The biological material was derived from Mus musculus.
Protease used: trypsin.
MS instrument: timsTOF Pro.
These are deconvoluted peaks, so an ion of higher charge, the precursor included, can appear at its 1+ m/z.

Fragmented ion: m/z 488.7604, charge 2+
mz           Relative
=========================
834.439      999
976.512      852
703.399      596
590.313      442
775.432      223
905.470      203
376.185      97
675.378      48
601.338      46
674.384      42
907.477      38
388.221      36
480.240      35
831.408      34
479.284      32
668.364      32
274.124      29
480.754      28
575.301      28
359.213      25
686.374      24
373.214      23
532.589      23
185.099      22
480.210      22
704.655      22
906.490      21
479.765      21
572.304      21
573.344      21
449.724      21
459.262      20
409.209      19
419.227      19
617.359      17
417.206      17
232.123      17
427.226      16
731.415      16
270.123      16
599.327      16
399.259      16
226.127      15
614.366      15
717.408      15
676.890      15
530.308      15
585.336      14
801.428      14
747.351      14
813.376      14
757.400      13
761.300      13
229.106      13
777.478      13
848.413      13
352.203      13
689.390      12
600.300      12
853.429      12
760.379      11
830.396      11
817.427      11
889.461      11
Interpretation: AAMLK(hib)DNK
Certainty: 90%
Mods: hydroxyisobutyrylation on K5
Formula: C41H73N11O14S
Calculated monoisotopic mass: 975.5059 Da
Error: +0.3 ppm
Backbone bonds with an ion: 6 of 7
Protein: Short-chain specific acyl-CoA dehydrogenase, mitochondrial (Acads, Q07417)
Measured neutral mass: 975.506 Da
Peak labels:
834.439 → y6
976.512 → p
703.399 → y5
590.313 → y4
905.470 → y7
376.185 → y3
601.338 → b5
480.240 → p-NH3 2+
274.124 → b3
686.374 → y5-NH3
572.304 → y4-H2O
573.344 → a5
459.262 → MLK(hib) internal
409.209 → y6-NH3 2+
813.376 → b7-NH3
352.203 → y5 2+
830.396 → b7